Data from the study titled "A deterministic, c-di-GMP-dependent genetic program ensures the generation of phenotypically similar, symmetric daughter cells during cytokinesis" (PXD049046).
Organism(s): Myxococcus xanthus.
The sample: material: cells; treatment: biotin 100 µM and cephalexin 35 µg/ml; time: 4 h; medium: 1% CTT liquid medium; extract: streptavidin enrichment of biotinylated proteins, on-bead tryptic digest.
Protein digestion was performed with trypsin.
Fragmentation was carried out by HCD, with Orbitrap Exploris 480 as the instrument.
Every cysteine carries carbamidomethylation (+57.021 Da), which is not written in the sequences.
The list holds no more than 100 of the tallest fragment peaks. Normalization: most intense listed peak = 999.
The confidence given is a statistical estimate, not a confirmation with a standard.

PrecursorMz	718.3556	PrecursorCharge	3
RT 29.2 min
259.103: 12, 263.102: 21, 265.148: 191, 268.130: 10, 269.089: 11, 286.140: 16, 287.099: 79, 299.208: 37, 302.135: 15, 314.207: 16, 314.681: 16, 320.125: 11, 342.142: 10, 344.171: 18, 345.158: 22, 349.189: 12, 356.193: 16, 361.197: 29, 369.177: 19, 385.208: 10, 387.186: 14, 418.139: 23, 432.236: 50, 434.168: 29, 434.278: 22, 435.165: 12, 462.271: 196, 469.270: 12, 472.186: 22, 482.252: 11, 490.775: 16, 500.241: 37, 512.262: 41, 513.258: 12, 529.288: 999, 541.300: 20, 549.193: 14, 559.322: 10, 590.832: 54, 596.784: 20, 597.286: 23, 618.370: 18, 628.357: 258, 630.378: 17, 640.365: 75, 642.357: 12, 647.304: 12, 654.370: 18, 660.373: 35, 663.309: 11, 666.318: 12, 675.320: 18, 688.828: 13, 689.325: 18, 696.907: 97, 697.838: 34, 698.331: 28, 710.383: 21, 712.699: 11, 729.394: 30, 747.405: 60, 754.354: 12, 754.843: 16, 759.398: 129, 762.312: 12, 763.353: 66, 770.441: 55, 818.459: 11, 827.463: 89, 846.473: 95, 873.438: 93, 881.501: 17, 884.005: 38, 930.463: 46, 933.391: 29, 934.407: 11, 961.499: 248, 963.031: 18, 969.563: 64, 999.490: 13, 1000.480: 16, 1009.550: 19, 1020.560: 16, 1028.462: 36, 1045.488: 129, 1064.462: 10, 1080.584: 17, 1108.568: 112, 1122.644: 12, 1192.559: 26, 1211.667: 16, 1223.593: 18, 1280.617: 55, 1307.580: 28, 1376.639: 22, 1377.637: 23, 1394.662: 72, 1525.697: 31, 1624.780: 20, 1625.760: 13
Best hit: KGIYPTSVDFN(deam)GNMVPAWR (prob. 99%)
Chemical formula: C98H145N25O28S
Error: +1.8 ppm
Matched intensity: 76%
Bonds covered: 15 of 18
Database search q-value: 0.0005
Measured neutral mass: 2152.045 Da
Order not fixed by the main ion series: K1-I3, W18-R19
Peaks accounted for:
y2: 361.197
y3: 432.236
y4: 529.288
y4^2+: 265.148
y5: 628.357
y5^2+: 314.681
y6: 759.398
y7: 873.438
y8: 930.463
y9: 1045.488
y10: 1192.559
y10^2+: 596.784
y11: 1307.580
b3: 299.208
b4: 462.271
b5: 559.322
b6: 660.373
b7: 747.405
b8: 846.473
b9: 961.499
b10: 1108.568
b11: 1223.593
b12: 1280.617
b13: 1394.662
b13^2+: 697.838
b14: 1525.697
b14^2+: 763.353
b15: 1624.780
y2-NH3: 344.171
y4-NH3: 512.262
y9-NH3: 1028.462
b6-H2O: 642.357
b7-H2O: 729.394
b13-H2O: 1376.639
b13-NH3: 1377.637
b13-H2O^2+: 688.828
b13-NH3^2+: 689.325
b14-H2O^2+: 754.354
b14-NH3^2+: 754.843
a4: 434.278
int DF: 263.102
int PTS-H2O: 268.130
int PTS: 286.140
int N(deam)GN: 287.099
int SVD: 302.135
int FN(deam)G: 320.125
int NMV: 345.158
int PTSV: 385.208
int N(deam)GNM: 418.139
int FN(deam)GN: 434.168
int PTSVDF: 647.304
y10^2+ 13C: 597.286